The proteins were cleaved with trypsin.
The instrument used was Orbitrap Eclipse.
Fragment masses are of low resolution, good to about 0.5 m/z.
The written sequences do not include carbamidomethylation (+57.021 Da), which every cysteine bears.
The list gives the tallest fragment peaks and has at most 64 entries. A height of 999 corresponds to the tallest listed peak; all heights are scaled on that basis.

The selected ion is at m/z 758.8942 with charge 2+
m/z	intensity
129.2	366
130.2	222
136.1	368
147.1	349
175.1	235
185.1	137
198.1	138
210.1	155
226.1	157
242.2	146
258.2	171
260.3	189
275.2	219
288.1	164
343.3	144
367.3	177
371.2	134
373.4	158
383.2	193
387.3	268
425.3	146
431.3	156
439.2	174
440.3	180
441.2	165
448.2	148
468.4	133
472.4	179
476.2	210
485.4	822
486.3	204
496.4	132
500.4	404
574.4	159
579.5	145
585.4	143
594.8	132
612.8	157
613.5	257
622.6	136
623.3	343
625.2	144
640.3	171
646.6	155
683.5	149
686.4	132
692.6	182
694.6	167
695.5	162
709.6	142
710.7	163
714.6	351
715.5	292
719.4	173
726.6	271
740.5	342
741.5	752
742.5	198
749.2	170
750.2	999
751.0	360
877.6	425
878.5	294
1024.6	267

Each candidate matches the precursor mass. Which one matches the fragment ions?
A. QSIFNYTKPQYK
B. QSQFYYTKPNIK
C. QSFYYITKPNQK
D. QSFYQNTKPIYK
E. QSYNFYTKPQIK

Option E. Number of matched b and y ions: 5 for A, 3 for B, 6 for C, 4 for D and 10 for E.

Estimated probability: 99%
Labelled peaks:
129.2  y1-H2O
136.1  Imm-Y
147.1  y1
198.1  b2-H2O
242.2  y2-H2O
260.3  y2
468.4  y4-NH3
476.2  b4-NH3
485.4  y4
486.3  y4 isotope
613.5  y5
623.3  b5-NH3
640.3  b5
714.6  y6
750.2  precursor-H2O²⁺
877.6  y7
878.5  y7 isotope
1024.6  y8